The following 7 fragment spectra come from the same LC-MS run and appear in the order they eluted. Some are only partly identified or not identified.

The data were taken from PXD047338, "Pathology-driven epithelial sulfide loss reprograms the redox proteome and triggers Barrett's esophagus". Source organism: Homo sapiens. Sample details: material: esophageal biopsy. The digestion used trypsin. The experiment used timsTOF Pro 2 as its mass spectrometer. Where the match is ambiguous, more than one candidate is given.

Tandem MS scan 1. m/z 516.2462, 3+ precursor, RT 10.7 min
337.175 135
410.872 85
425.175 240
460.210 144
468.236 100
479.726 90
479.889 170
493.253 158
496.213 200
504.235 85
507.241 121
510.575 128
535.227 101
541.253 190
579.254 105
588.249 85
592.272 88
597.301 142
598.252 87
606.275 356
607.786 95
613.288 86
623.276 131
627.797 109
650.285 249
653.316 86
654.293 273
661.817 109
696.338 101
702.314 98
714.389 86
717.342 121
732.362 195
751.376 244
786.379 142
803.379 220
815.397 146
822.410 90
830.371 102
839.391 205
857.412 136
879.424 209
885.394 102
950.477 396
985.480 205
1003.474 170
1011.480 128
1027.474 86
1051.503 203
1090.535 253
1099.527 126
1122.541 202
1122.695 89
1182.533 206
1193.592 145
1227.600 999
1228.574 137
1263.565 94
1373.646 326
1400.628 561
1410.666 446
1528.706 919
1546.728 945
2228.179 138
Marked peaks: [(425.175, "b4+"), (496.213, "b5+"), (510.575, "prec-NH3+++"), (541.253, "b10++"), (579.254, "b6-H2O+"), (597.301, "y10++"), (650.285, "b7-H2O+"), (653.316, "y11-NH3++"), (661.817, "y11++"), (696.338, "y12-H2O++"), (751.376, "y5+"), (879.424, "y6+"), (950.477, "y7+"), (1051.503, "y8+"), (1122.541, "y9+"), (1193.592, "y10+"), (1400.628, "b12+"), (1546.728, "prec+")]
Call: HSEAATAQREEW(kyn)K (fairly high, 85%)

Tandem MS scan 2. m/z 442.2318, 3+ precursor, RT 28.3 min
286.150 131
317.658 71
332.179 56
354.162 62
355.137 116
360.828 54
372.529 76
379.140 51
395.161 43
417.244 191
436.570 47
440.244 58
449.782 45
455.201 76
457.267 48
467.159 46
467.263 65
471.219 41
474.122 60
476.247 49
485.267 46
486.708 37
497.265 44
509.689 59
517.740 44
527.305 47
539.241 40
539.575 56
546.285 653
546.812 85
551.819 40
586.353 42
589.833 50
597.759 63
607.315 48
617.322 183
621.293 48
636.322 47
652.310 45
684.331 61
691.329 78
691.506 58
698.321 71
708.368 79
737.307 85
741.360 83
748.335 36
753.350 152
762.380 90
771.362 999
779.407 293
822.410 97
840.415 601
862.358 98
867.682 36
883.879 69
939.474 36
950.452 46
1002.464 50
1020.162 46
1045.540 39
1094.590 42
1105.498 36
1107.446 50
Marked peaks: [(286.150, "y2-H2O+"), (317.658, "b6-NH3++"), (417.244, "y3+"), (467.263, "b4-H2O+"), (485.267, "b4+"), (546.285, "y4+"), (617.322, "y5+"), (691.329, "b7-NH3+"), (708.368, "b7+"), (762.380, "b8-NH3+"), (779.407, "b8+"), (822.410, "y8-H2O+"), (840.415, "y8+"), (939.474, "y9+")]
Call: KEQVPS(-h2o)GAELER (low, 40%)

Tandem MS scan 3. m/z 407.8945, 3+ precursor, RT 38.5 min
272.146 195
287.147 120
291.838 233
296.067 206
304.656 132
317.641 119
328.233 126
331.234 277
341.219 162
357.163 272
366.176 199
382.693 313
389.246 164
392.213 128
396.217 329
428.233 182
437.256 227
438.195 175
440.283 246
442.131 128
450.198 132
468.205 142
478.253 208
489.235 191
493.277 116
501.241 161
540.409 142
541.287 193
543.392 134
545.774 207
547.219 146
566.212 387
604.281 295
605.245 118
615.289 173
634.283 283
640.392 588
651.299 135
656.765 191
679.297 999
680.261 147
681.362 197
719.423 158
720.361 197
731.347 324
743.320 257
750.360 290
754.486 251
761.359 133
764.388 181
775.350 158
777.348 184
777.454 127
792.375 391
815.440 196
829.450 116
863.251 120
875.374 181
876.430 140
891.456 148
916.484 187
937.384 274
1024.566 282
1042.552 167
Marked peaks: no assignments
Call: no reliable match

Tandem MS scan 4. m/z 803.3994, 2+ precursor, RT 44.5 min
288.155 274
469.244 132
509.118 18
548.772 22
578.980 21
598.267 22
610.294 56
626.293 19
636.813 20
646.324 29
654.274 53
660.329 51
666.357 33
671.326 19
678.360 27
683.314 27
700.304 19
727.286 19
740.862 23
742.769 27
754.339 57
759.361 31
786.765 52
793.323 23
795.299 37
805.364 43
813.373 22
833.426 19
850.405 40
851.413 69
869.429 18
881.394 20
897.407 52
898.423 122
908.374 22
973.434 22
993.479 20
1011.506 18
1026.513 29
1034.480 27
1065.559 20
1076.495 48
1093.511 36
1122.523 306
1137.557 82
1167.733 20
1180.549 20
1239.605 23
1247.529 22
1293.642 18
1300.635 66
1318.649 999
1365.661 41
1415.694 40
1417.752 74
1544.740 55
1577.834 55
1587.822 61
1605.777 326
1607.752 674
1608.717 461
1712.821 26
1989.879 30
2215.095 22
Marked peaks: [(288.155, "y3+"), (469.244, "b5+"), (610.294, "b12++"), (897.407, "b9+"), (1122.523, "b11+"), (1137.557, "y11+"), (1300.635, "b13-H2O+"), (1318.649, "b13+"), (1415.694, "b14+")]
Call: GGKPEP(ox)PAM(ox)PQPVPTA (very low, 20%); GGKPEPP(ox)AM(ox)PQPVPTA (very low, 20%)

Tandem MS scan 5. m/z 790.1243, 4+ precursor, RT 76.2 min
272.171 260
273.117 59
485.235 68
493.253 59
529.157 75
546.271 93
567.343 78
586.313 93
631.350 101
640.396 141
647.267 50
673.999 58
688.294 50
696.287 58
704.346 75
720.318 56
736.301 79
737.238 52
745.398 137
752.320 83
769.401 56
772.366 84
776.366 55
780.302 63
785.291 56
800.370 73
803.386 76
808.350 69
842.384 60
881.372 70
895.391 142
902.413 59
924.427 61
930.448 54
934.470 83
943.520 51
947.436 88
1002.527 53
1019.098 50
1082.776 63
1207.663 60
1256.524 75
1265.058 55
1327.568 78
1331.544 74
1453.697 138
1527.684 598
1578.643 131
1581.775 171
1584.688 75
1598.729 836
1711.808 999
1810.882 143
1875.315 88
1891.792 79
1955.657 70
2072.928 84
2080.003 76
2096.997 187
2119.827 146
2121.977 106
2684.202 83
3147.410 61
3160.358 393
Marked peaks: [(272.171, "y2+"), (631.350, "b6+"), (745.398, "b7+"), (934.470, "y18++"), (1527.684, "y14+"), (1598.729, "y15+"), (1711.808, "y16+"), (1810.882, "y17+"), (2096.997, "y20+")]
Call: VLSAM(ox)INSNDDNGVLAGNW(kyn)SGTYTGGRDPR (very low, 30%)

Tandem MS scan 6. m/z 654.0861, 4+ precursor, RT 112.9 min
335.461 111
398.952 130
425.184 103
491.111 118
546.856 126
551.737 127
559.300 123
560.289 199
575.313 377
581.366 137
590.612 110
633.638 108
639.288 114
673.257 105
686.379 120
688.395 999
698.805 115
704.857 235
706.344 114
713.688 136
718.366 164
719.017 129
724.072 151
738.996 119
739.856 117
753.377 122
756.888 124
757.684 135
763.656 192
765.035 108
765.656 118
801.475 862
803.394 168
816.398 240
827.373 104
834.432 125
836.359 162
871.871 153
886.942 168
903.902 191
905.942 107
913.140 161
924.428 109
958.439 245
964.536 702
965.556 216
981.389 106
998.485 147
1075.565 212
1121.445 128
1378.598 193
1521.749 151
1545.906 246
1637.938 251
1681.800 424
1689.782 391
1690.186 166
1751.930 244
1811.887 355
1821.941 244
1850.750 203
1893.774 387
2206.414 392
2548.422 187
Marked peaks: [(575.313, "y5+"), (581.366, "b6-H2O+"), (688.395, "y6+"), (801.475, "y7+"), (964.536, "y8+"), (1075.565, "y9-NH3+"), (1521.749, "b14+")]
Call: IITITGTQDQIQNAQYLLQNSVK, carrying an aluminium ion in place of three protons (+23.958 Da) at an undetermined site (low, 40%)

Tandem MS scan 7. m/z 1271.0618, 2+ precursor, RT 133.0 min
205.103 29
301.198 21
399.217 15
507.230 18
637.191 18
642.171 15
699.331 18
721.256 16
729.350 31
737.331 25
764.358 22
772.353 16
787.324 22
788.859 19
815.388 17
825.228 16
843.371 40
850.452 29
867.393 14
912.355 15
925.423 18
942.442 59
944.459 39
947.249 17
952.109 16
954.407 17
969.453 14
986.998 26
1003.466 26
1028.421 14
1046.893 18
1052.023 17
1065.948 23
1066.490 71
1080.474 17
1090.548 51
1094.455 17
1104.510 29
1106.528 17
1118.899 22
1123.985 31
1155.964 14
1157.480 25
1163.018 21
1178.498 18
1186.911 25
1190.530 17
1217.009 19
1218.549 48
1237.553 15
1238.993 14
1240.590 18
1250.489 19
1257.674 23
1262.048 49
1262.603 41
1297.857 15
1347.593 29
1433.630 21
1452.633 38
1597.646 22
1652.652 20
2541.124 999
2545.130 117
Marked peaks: [(772.353, "b8+"), (843.371, "b9+"), (925.423, "b10-NH3+"), (942.442, "b10+"), (1066.490, "b21++"), (1080.474, "y9+"), (1123.985, "b22++"), (1218.549, "b12+"), (1262.048, "prec-H2O++"), (1347.593, "b13+"), (1452.633, "y13+")]
Call: DKPSGDTAAVFEEGGDVDDLLDM(diox)I (low, 40%)